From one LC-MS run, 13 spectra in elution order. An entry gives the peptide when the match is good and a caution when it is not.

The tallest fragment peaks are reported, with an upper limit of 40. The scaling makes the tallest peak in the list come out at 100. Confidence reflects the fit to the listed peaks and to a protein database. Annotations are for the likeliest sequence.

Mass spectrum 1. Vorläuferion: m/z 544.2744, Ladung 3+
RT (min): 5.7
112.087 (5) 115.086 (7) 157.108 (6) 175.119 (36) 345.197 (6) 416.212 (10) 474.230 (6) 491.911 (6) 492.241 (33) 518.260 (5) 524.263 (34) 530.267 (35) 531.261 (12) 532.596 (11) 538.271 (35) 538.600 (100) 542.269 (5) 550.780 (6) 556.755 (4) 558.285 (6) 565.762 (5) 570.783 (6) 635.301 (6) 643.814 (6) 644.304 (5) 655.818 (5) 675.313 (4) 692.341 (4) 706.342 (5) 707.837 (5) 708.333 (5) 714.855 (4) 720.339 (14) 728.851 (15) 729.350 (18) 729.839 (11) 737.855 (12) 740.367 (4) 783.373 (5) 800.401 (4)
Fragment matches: 175.119 [y1 +R]; 474.230 [y4 +P(+15.99)GE]; 800.401 [y7 +P(+15.99)GR]; 550.780 [y10^2 +SGR]; 643.814 [y12^2 +GE]; 345.197 [b1 +(+229.16)-D]; 531.261 [b3 +GE]; 675.313 [b5 +SG]; 416.212 [b6^2 +R]; 728.851 [b12^2]; 157.108 [y1-H2O]; 783.373 [y7-NH3]; 542.269 [y10-NH3^2]; 635.301 [y12-NH3^2]; 492.241 [b8-H2O^2]; 570.783 [b9-NH3^2]; 655.818 [b11-NH3^2]; 720.339 [b12-NH3^2]; 538.271 [precursor-H2O^3]; 538.600 [precursor-NH3^3]; 112.087 [imm. R-NH3]; 729.350 [b12^2 13C]
Interpretation: (+229.16)-DGESGRP(+15.99)GRP(+15.99)GER (tentative, 55%)

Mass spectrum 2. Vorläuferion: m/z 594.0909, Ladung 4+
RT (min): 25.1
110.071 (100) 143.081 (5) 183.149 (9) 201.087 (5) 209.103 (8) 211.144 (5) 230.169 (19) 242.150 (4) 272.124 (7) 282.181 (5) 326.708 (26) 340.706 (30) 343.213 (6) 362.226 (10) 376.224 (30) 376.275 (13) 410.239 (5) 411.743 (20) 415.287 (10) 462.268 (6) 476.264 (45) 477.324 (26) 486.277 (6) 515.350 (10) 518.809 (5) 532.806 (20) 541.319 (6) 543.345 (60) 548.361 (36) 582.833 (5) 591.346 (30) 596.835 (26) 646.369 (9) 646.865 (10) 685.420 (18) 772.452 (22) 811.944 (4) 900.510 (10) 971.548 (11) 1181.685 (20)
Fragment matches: 376.275 [y1 +K(+229.16)]; 477.324 [y2 +T]; 548.361 [y3 +A]; 685.420 [y4 +H]; 343.213 [y4^2]; 772.452 [y5 +S]; 900.510 [y6 +Q]; 971.548 [y7 +A]; 486.277 [y7^2]; 1181.685 [y9 +PL]; 591.346 [y9^2]; 415.287 [b2 +(+229.16)-KG]; 543.345 [b3 +Q]; 340.706 [b4^2 +H]; 376.224 [b5^2 +A]; 411.743 [b6^2 +A]; 476.264 [b7^2 +E]; 532.806 [b8^2 +I]; 596.835 [b9^2 +Q]; 582.833 [y9-NH3^2]; 646.369 [y10-H2O^2]; 646.865 [y10-NH3^2]; 515.350 [a3]; 143.081 [int AA]; 183.149 [int PL-CO]; 201.087 [int AE]; 209.103 [int HA]; 211.144 [int PL]; 242.150 [int IQ]; 272.124 [int AAE]; 282.181 [int PLA]; 410.239 [int QPLA]; 110.071 [imm. H]; 230.169 [tag ion]
Interpretation: (+229.16)-KGQHAAEIQPLAQSHATK(+229.16) (fairly confident, 85%); or K(+229.16)GQHAAEIQPLAQSHATK(+229.16) (doubtful, 15%)

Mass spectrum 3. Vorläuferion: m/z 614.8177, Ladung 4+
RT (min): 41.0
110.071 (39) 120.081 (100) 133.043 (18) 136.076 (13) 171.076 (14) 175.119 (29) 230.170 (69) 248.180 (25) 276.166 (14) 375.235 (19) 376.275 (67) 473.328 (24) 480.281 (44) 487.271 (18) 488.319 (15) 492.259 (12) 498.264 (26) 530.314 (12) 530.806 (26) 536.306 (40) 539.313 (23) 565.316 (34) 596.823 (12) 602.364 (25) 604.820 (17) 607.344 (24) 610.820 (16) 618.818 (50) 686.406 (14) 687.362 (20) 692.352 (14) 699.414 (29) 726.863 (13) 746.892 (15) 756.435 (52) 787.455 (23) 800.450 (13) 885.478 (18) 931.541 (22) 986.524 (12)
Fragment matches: none
Interpretation: no confident match

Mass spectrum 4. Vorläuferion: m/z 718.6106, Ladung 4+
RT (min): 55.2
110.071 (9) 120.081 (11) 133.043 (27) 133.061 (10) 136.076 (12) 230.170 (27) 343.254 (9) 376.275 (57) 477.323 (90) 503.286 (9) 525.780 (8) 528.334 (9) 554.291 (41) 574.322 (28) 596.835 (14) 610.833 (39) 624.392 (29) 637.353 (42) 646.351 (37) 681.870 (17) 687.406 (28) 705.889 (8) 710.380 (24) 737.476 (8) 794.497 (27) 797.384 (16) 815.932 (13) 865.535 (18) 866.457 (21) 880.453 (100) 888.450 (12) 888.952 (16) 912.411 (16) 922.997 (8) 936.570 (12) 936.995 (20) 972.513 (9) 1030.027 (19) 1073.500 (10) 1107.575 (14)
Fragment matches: none
Interpretation: unidentified

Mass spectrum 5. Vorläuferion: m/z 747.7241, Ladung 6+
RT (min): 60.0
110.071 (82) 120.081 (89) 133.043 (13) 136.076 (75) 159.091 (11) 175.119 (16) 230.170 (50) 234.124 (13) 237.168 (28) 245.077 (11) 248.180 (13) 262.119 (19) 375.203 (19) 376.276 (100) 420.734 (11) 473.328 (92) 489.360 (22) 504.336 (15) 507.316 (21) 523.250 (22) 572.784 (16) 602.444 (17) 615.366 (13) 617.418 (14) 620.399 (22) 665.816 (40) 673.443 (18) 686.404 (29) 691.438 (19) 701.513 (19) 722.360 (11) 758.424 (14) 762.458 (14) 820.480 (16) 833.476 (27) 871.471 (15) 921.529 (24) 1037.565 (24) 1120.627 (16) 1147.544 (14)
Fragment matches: 376.276 [y1 +K(+229.16)]; 473.328 [y2 +P]; 237.168 [y2^2]; 615.366 [b4]; 686.404 [b5 +A]; 833.476 [b6 +F]; 1037.565 [b8 +FG]; 245.077 [int ED]; 620.399 [int VYK(+229.16)]; 110.071 [imm. H]; 120.081 [imm. F]; 133.043 [imm. C(cam)]; 136.076 [imm. Y]; 230.170 [tag ion]
Interpretation: (+229.16)-TVQGAFFGVPVYK(+229.16)DHENC(+57.02)ISGEDITHN(+0.98)GIVYTPK(+229.16) (tentative, 40%); or (+229.16)-TVQGAFFGVPVYK(+229.16)DHEN(+0.98)C(+57.02)ISGEDITHNGIVYTPK(+229.16) (doubtful, 15%)

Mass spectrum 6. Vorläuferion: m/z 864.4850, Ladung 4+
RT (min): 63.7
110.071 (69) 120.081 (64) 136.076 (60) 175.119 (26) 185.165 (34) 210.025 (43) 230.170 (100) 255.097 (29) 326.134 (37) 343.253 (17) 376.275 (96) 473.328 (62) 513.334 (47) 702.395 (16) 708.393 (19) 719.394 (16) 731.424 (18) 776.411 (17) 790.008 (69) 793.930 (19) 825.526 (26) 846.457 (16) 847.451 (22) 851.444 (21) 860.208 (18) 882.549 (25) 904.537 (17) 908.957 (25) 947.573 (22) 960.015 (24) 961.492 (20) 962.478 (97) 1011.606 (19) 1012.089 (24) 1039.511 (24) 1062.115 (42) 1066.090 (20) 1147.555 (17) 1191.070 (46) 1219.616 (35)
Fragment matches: 376.275 [y1 +K(+229.16)]; 513.334 [y2 +H]; 1011.606 [y7]; 790.008 [y10^2 +PLK(+229.16)]; 825.526 [y11^2 +A]; 882.549 [y12^2 +N]; 1062.115 [y15^2 +TEE]; 343.253 [b1 +(+229.16)-I]; 719.394 [b4 +FNN(+0.98)]; 776.411 [b5 +G]; 847.451 [b6 +A]; 962.478 [b7 +D]; 1219.616 [b10 +LSG]; 110.071 [imm. H]; 120.081 [imm. F]; 230.170 [tag ion]
Interpretation: (+229.16)-IFNN(+0.98)GADLSGITEENAPLK(+229.16)LSQAVHK(+229.16) (fairly confident, 85%); or (+229.16)-IFN(+0.98)NGADLSGITEENAPLK(+229.16)LSQAVHK(+229.16) (doubtful, 10%)

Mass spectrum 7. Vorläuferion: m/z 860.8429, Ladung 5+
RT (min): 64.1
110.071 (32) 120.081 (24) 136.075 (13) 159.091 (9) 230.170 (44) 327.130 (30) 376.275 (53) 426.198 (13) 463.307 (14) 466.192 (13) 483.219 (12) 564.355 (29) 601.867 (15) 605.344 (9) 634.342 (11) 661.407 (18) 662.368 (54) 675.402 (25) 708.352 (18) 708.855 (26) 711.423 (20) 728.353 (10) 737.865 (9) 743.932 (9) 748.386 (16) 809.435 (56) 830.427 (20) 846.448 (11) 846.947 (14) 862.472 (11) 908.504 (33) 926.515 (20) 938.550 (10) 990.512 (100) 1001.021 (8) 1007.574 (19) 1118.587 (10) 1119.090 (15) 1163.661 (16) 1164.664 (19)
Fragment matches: 376.275 [y1 +K(+229.16)]; 564.355 [y3 +ST]; 711.423 [y4 +F]; 938.550 [y6 +NL]; 1118.587 [y14^2]; 601.867 [b7^2]; 675.402 [b8^2 +F]; 743.932 [b9^2 +H]; 110.071 [imm. H]; 120.081 [imm. F]; 136.075 [imm. Y]; 230.170 [tag ion]; 1119.090 [y14^2 13C]
Interpretation: (+229.16)-K(+229.16)PFGNSLFHM(+15.99)EDGEPYC(+57.02)EK(+229.16)DYINLFSTK(+229.16) as its M+1 isotope (fairly confident, 85%)

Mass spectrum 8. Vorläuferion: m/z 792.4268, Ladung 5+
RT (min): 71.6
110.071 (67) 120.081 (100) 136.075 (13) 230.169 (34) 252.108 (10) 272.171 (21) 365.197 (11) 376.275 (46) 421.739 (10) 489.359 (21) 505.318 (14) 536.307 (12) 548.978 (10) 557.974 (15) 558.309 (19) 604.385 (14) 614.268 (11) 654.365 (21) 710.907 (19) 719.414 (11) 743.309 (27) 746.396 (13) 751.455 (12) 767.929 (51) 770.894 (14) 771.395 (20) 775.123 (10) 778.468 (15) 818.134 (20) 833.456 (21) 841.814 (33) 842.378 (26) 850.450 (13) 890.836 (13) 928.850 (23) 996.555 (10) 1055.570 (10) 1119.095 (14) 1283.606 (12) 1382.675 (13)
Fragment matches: 376.275 [y1 +K(+229.16)]; 489.359 [y2 +L]; 604.385 [y3 +D]; 719.414 [y4 +N(+0.98)]; 833.456 [y5 +N]; 365.197 [b4^2]; 421.739 [b5^2 +L]; 1119.095 [b17^2]; 746.396 [b17^3]; 110.071 [imm. H]; 120.081 [imm. F]; 230.169 [tag ion]
Interpretation: (+229.16)-SFQHLLQTLNRPDSELQLSTGNGLFVNN(+0.98)DLK(+229.16) (fairly confident, 90%)

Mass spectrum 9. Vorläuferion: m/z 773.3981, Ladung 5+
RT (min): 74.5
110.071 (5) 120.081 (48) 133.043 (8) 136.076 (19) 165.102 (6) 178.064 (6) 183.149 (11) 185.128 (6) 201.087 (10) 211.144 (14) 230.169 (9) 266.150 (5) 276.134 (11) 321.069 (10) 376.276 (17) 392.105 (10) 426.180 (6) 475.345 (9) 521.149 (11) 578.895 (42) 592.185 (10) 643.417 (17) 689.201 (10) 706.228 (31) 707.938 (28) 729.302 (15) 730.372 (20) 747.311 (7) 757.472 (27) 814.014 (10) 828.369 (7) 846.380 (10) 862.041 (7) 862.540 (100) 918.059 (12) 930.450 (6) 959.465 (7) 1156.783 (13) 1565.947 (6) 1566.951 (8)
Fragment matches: 376.276 [y1 +K(+229.16)]; 475.345 [y2 +V]; 1156.783 [y6]; 578.895 [y6^2]; 643.417 [y7^2 +E]; 707.938 [y8^2 +E]; 757.472 [y9^2 +V]; 814.014 [y10^2 +L]; 862.540 [y11^2 +P]; 321.069 [b2 +C(+57.02)C(+57.02)]; 392.105 [b3 +A]; 521.149 [b4 +E]; 592.185 [b5 +A]; 706.228 [b6 +N]; 918.059 [y12-NH3^2]; 689.201 [b6-NH3]; 133.043 [a1]; 183.149 [int PL-CO]; 185.128 [int LA]; 201.087 [int AE]; 211.144 [int PL]; 266.150 [int PPA]; 276.134 [int FQ]; 426.180 [int PPAC(+57.02)]; 120.081 [imm. F]; 136.076 [imm. Y]; 230.169 [tag ion]
Interpretation: C(+57.02)C(+57.02)AEANPPAC(+57.02)YGTVLAEFQPLVEEPK(+229.16)NLVK(+229.16) (fairly confident, 90%)

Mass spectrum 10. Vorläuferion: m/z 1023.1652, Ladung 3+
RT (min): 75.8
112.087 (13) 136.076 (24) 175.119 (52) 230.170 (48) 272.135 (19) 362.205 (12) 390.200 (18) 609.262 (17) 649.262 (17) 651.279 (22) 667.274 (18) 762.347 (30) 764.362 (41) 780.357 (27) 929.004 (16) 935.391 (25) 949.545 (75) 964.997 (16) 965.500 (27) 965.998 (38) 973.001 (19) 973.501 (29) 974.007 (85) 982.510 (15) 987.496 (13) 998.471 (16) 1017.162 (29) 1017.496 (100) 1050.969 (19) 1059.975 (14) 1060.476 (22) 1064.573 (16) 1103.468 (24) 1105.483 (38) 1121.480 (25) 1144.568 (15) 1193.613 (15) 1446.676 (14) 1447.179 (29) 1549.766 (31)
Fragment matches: none
Interpretation: no confident match

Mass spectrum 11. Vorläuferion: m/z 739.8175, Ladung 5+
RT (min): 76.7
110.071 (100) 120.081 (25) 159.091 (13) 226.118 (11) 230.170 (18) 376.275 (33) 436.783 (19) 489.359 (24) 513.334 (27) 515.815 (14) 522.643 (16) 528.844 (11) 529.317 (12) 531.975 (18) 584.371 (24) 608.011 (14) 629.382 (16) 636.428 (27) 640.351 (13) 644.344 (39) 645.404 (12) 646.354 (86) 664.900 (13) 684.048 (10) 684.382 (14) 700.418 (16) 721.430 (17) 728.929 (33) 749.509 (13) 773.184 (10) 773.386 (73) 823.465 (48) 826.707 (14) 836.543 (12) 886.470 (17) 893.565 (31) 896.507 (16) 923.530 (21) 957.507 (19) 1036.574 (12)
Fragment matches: none
Interpretation: no reliable match

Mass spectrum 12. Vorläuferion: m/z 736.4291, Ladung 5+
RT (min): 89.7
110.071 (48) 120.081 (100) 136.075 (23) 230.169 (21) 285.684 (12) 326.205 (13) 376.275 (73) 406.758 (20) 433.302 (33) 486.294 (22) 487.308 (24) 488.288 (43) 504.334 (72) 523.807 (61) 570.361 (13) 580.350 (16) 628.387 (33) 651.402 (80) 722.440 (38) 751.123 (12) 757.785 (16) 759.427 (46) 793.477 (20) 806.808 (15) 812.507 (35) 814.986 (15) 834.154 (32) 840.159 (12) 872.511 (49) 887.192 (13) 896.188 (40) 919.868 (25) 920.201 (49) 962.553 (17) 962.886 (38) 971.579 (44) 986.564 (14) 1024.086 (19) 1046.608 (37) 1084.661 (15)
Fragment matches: 376.275 [y1 +K(+229.16)]; 504.334 [y2 +Q]; 651.402 [y3 +F]; 326.205 [y3^2]; 722.440 [y4 +A]; 793.477 [y5 +A]; 628.387 [b4]; 759.427 [b5 +M]; 872.511 [b6 +I]; 971.579 [b7 +V]; 1084.661 [b8 +I]; 840.159 [b19^3]; 896.188 [b21^3 +PA]; 919.868 [b22^3 +A]; 962.553 [b23^3 +Q]; 487.308 [y2-NH3]; 110.071 [imm. H]; 120.081 [imm. F]; 230.169 [tag ion]; 920.201 [b22^3 13C]; 962.886 [b23^3 13C]
Interpretation: (+229.16)-LLGN(+0.98)MIVIVLGHHLGK(+229.16)DFTPAAQAAFQK(+229.16) (fairly confident, 85%)

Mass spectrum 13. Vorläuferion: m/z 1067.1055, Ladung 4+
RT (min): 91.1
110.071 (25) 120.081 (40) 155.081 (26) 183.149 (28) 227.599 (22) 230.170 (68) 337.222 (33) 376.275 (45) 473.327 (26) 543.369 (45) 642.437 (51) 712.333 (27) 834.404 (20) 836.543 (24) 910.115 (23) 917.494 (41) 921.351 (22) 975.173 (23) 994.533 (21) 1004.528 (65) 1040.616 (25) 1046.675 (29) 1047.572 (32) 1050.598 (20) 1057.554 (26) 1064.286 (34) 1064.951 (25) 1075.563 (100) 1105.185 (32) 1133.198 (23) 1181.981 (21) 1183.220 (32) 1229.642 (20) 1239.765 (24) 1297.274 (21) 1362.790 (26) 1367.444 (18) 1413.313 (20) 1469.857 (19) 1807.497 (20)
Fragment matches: 376.275 [y1 +K(+229.16)]; 836.543 [y5]; 1046.675 [y12^2]; 1183.220 [y15^2 +TGD]; 1239.765 [y16^2 +L]; 1297.274 [y17^2 +D]; 1362.790 [y18^2 +M]; 1413.313 [y19^2 +T]; 1469.857 [y20^2 +I]; 543.369 [b3 +(+229.16)-LSL]; 642.437 [b4 +V]; 917.494 [b6 +C(+57.02)D]; 1004.528 [b7 +S]; 1075.563 [b8 +A]; 1229.642 [b10 +PG]; 1057.554 [b8-H2O]; 1047.572 [a8]; 155.081 [int PG]; 120.081 [imm. F]; 230.170 [tag ion]
Interpretation: (+229.16)-LSLVC(+57.02)DSAPGPITMDLTGDLEALK(+229.16)K(+229.16)DTFVLK(+229.16) as its M+1 isotope (confident, 99%)

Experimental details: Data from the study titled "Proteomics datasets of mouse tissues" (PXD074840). The specimen is from Mus musculus. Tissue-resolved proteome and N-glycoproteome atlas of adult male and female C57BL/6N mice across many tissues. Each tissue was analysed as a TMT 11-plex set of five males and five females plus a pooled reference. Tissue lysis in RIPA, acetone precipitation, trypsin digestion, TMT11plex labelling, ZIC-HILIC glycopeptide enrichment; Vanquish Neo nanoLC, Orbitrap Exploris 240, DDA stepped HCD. The sample: strain: C57BL/6N; sex: male and female mixed in TMT set. Digest: trypsin. Tandem mass spectra were obtained on Orbitrap Exploris 240 by means of HCD fragmentation.